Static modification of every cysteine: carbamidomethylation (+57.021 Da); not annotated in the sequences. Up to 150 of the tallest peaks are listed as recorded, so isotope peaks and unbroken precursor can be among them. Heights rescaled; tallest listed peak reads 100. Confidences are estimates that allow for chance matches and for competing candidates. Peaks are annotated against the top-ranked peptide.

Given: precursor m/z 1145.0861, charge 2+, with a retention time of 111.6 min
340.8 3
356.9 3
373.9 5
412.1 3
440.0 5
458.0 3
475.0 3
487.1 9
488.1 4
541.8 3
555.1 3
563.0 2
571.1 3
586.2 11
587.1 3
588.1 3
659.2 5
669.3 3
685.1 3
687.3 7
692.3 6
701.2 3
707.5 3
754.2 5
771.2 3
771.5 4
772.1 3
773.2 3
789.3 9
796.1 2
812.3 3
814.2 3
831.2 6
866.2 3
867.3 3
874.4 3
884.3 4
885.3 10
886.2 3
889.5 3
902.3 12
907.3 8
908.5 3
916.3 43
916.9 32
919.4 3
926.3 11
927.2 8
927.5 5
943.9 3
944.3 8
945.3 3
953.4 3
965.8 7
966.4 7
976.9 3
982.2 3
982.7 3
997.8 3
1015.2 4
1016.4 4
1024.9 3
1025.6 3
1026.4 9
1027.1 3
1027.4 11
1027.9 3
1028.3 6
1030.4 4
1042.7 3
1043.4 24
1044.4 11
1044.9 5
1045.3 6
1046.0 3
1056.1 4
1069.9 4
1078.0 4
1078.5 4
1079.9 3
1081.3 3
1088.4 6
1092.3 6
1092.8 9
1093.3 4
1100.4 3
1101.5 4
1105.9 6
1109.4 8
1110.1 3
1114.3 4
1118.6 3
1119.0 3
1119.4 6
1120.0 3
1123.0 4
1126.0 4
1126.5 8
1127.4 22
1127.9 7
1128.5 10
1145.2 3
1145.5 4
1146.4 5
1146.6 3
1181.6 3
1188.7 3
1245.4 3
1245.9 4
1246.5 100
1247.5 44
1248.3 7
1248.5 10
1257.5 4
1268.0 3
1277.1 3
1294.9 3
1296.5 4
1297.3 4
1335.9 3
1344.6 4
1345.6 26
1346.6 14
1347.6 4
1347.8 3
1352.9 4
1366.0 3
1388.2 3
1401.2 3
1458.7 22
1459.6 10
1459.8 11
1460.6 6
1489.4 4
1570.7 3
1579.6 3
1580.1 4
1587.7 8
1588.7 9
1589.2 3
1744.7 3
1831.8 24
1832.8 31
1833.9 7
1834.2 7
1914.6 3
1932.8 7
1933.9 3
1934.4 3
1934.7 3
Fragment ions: 692.3 y_6, 919.4 y_8 +NI, 1246.5 y_11 +TPE, 1345.6 y_12 +V, 1458.7 y_13 +L, 1587.7 y_14 +E, 1831.8 y_16 +PF, 916.9 y_16^2+, 458.0 b_4, 555.1 b_5 +P, 831.2 b_7 +FE, 944.3 b_8 +L, 1043.4 b_9 +V, 1932.8 b_17, 902.3 y_8-17, 1570.7 y_14-17, 440.0 b_4-18, 685.1 b_6-17, 814.2 b_7-17, 926.3 b_8-18, 1026.4 b_9-17, 1126.5 b_10-18, 1127.4 b_10-17, 1579.6 b_14-18, 945.3 b_8 isotope, 1044.4 b_9 isotope, 1247.5 y_11 isotope, 1346.6 y_12 isotope, 1459.6 y_13 isotope, 1588.7 y_14 isotope, 1832.8 y_16 isotope, 1933.9 b_17 isotope
Putative IDs:
#1 ENDVPFELVTPENIATYLPK, probability 90%
Chemical formula: C105H161N23O34
Calculated mass: 2288.1576 Da
Intensity explained: 46%
Bonds covered: 9 of 19
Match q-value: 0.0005
Protein match: Substrate-binding domain-containing protein (HLI17_02635, A0A7Y2R0S8)
Observed mass: 2288.158 Da
Residues the ladder does not order: E1-V4, T10-E12, N13-I14, A15-Y17, L18-K20

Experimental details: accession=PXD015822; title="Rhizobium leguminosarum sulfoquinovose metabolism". Species sampled: Rhizobium cf. leguminosarum. The study examines how Rhizobium leguminosarum metabolises sulfoquinovose by comparing whole-cell proteomes of cultures grown with and without sulfoquinovose. Five biological replicates per growth condition were analysed by label-free quantification. Sample conditions: material: whole cell lysate; treatment: sulfoquinovose. The digestion used trypsin. The measurements used LTQ Orbitrap Elite as the mass spectrometer and CID for fragmentation. The fragment scans are low resolution (about ±0.5 m/z).